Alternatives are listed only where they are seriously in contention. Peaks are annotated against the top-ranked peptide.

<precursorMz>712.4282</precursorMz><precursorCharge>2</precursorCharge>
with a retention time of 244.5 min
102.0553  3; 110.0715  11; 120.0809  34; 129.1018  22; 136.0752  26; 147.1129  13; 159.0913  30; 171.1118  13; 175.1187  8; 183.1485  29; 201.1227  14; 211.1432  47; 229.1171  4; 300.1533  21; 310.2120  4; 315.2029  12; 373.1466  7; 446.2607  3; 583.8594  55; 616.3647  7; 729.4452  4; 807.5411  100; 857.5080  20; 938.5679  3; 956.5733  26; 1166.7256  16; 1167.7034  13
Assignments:
  147.1129 y1 +K
  446.2607 y4 +ALD
  616.3647 y6 +AV
  729.4452 y7 +L
  857.5080 y8 +Q
  956.5733 y9 +V
  583.8594 y11^2 +PL
  129.1018 y1-H2O
  938.5679 y9-H2O
  300.1533 int ALD
  310.2120 int PLV
Peptide matches:
1) SGLPLVQLAVALDK (99%)
Monoisotopic mass: 1422.8446 Da | Error: -1.9 ppm | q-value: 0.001 | Protein's organism: Pseudomonas putida | Residues the ladder does not order: S1-L3, P4-L5, A9-V10, A11-D13

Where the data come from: Sample: Pseudomonas putida KT2440. Experimental condition: strain: PaW85 (KT2440 isogenic); material: whole cells; genotype: rluA deletion; medium: M9 glucose + casamino acids; time: mid-log phase. The protein sample was treated with trypsin for digestion. MS instrument: LTQ Orbitrap XL.